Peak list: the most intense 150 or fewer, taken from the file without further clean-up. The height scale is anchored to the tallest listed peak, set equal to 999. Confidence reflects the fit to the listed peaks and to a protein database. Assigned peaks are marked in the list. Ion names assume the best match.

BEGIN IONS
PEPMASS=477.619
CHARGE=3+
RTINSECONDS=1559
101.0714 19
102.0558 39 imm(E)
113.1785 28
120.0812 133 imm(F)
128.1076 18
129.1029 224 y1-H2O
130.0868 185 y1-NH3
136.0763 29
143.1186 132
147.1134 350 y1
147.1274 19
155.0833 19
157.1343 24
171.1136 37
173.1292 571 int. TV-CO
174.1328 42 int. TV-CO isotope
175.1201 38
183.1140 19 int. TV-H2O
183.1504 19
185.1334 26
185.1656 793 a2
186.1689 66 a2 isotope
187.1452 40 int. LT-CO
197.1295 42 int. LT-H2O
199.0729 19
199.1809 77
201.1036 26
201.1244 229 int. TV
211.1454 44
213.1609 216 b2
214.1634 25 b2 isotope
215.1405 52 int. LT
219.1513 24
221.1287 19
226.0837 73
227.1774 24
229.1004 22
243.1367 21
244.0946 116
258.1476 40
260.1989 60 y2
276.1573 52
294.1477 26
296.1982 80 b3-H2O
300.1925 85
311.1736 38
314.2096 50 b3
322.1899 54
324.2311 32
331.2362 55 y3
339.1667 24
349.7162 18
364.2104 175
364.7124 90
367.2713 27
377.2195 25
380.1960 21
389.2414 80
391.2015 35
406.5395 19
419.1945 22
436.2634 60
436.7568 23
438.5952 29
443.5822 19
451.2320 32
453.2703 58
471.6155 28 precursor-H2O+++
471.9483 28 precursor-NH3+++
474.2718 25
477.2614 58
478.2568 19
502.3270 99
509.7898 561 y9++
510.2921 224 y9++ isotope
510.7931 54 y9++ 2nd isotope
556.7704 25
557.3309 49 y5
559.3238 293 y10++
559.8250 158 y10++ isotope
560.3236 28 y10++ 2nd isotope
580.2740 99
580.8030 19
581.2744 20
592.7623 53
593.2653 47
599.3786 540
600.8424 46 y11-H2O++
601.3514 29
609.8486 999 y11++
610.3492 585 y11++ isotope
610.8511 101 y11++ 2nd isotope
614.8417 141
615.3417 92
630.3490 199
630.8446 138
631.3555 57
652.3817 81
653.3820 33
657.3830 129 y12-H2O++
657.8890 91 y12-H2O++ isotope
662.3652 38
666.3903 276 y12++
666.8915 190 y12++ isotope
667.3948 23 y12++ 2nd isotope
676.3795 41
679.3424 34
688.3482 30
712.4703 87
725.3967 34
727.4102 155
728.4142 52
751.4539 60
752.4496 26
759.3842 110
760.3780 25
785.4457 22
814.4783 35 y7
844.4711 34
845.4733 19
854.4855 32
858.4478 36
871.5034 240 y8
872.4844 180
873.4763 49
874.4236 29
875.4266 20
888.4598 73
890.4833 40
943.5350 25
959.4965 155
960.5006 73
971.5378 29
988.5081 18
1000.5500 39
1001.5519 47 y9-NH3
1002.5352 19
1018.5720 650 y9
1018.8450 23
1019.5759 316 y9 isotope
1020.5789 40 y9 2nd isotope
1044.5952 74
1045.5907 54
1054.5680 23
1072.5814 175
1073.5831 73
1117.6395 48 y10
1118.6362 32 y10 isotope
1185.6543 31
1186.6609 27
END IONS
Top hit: VLTVFGTRPEAIK
Estimated confidence: 0.99
Also possible: none
Elemental formula: C66H111N17O18; Calculated mass: 1429.8293 Da; Explained intensity: 60%; Protein: UDP-N-acetylglucosamine 2-epimerase (non-hydrolyzing) (SAMN02745219_02058, A0A1M6HN96); Residues: 4-16; Order not fixed by the main ion series: T7-R8, P9-E10

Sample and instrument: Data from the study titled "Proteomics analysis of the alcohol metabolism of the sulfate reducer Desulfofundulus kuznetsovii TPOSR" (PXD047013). The sample comes from Desulfofundulus sp. TPOSR. Sample conditions: strain: TPOSR (DSM 110707); genome: GCF_011393055.1; material: cells; treatment: lactate (20 mM) as electron donor; time: mid-exponential phase. The protein sample was treated with trypsin for digestion. Instrument: Orbitrap Exploris 480; fragmentation: HCD.